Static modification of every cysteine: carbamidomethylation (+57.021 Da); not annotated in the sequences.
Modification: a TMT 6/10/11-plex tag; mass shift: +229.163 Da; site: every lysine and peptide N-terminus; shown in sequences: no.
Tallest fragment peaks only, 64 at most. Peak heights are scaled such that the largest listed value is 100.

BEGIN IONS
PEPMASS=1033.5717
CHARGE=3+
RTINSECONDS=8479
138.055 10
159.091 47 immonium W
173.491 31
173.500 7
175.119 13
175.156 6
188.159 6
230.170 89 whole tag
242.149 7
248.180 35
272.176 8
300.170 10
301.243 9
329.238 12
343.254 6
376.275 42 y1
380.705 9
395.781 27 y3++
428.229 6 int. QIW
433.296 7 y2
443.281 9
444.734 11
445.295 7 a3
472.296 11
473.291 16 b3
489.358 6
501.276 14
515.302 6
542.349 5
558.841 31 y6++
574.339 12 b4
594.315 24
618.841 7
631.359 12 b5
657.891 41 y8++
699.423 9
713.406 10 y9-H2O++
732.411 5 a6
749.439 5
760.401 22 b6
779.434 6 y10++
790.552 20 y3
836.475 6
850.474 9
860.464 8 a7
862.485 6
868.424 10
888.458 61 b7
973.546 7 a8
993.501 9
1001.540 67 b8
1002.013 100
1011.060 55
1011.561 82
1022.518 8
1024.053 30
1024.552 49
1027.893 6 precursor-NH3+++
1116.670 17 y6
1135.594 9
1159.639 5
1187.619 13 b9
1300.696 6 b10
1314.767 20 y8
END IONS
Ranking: {"SGVTGEQIWLQINEPTPNDKGK": "firm, 99%"}
Calculated monoisotopic mass: 3097.7016 Da | Intensity explained: 48% | Cleavages seen: 14 of 21 | Measured neutral mass: 3097.693 Da
Probably mixed in: LELNYCIPM(+15.99)GVQGGDR (2+, m/z 1034.01): y1 175.119, b2 472.296, b4 699.423, b5 862.485, b6 1022.518, b7 1135.594

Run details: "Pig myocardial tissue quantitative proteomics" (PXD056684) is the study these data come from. Source organism: Sus scrofa domesticus. Sample details: strain: Large White; material: myocardial tissue. Enzymatic digestion was performed using trypsin. Instrument: Orbitrap Fusion; fragmentation: HCD.